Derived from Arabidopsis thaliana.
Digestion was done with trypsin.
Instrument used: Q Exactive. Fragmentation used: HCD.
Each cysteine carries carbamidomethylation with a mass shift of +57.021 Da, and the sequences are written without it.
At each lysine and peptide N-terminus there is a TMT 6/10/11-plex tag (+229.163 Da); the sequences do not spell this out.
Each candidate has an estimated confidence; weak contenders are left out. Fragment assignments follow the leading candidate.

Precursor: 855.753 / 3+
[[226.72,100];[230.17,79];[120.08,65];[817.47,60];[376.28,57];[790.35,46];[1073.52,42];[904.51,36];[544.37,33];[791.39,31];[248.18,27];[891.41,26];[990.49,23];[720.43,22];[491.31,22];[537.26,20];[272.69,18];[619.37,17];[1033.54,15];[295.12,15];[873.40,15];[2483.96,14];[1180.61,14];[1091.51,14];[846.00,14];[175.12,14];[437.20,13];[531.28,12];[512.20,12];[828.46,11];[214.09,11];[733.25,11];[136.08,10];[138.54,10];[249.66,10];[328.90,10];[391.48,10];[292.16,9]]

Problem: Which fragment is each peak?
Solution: {"y1": 376.28, "y2": 491.31, "y3": 619.37, "y4": 720.43, "y5": 817.47, "y6": 904.51, "y7": 1033.54, "y8": 1180.61, "b3": 531.28, "b6": 790.35, "b7": 891.41, "b8": 990.49, "b9": 1091.51, "b7-18": 873.40, "b9-18": 1073.52, "int(FM[+15.9949])": 295.12, "F immonium": 120.08, "tag ion": 230.17}

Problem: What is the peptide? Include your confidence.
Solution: {"ADDGSDTVTFM[+15.9949]FESPTQDK": 0.99}

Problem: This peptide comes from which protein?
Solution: Proliferating cell nuclear antigen 2 (PCNA2, Q9ZW35), residues 92 to 110.

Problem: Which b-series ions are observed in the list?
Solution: b3, b6, b7, b8 and b9.

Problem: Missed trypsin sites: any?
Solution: None present.

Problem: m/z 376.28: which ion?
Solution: The ion observed at m/z 376.28 is y1. It represents the last residue (K), charge 1+.